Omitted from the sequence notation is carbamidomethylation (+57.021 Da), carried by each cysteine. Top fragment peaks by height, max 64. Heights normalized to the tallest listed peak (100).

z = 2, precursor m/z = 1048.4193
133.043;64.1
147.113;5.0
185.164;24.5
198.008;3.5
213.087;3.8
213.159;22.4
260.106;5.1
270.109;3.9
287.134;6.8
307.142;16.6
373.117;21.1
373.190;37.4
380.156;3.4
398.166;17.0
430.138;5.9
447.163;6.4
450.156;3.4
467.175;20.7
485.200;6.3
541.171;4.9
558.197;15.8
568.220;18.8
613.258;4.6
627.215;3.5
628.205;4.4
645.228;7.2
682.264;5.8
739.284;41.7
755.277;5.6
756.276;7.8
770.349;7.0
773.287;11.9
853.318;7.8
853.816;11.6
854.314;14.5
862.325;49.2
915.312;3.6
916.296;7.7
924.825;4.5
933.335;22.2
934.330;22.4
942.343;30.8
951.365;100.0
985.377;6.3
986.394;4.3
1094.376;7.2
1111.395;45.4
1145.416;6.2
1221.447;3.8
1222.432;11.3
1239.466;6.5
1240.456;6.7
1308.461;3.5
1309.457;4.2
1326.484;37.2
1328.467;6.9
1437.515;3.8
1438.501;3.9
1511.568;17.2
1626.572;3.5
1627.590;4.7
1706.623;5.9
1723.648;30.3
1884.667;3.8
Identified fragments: 147.113 is y1; 307.142 is y2; 467.175 is y3; 568.220 is y4; 682.264 is y5; 739.284 is y6; 854.314 is y7; 951.365 is y8; 1111.395 is y9; 1326.484 is y11; 1511.568 is y13; 1723.648 is y15; 862.325 is y15++; 942.343 is y16++; 213.159 is b2; 373.190 is b3; 770.349 is b7; 934.330 is y8-NH3; 1094.376 is y9-NH3; 1221.447 is y10-H2O; 1222.432 is y10-NH3; 1309.457 is y11-NH3; 1437.515 is y12-NH3; 1706.623 is y15-NH3; 853.318 is y15-H2O++; 853.816 is y15-NH3++; 933.335 is y16-H2O++; 185.164 is a2; 213.087 is internal-PD; 260.106 is internal-VC; 270.109 is internal-PDG; 373.117 is internal-CPD; 398.166 is internal-PDGQ; 430.138 is internal-CPDG; 485.200 is internal-PDGQS; 613.258 is internal-PDGQSQ; 645.228 is internal-PDGNTC; 133.043 is Imm-C(cam)
Peptide call: IVCPDGQSQCPDGNTCCK - very strong
PTMs: only the fixed ones | Formula: C80H130N26O32S4 | Theoretical neutral mass: 2094.8227 Da | Bonds covered: 13 of 17 | Precursor neutral mass: 2094.824 Da | Peptide ends: one end was not made by the enzyme

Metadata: The protein sample was treated with trypsin for digestion. Fragmentation: HCD.